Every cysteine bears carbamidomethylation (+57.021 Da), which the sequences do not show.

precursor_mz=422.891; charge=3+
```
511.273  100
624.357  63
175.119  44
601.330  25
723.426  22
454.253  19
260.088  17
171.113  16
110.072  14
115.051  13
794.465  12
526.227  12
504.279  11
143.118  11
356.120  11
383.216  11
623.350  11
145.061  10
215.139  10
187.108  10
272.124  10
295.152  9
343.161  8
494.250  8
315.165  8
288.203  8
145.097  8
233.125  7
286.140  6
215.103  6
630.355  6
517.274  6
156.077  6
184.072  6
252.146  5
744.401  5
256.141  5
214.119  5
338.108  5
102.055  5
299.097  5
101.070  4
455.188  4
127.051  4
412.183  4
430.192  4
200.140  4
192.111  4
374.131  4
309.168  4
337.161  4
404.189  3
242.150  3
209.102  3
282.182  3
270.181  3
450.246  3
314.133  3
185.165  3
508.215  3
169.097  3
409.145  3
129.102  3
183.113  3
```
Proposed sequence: GGSGDVAVLGAAHR 0.99
Calculated mass: 1265.6476 Da
Measured neutral mass: 1265.651 Da
Ion assignments: H immonium at 110.07; b2 at 115.05; internal GS-H2O at 127.05; internal VA-CO at 143.12; internal GS at 145.06; internal VA at 171.11; y1 at 175.12; b3-H2O at 184.07; internal DV-CO at 187.11; y3++ at 192.11; internal AH at 209.10; internal DV at 215.10; internal LGA at 242.15; y5++ at 256.14; internal SGD at 260.09; internal VAV at 270.18; internal GDV at 272.12; internal DVA at 286.14; y2-NH3 at 295.15; internal GAAH at 337.16; internal GDVA at 343.16; b5-H2O at 356.12; b5 at 374.13; y3 at 383.22; y4 at 454.25; b6-H2O at 455.19; y5-NH3 at 494.25; y5 at 511.27; b7-H2O at 526.23; y6 at 624.36; y7 at 723.43; y8 at 794.47

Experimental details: The sample: material: cell pellet. Digestion was done with trypsin. These spectra were measured on Q Exactive.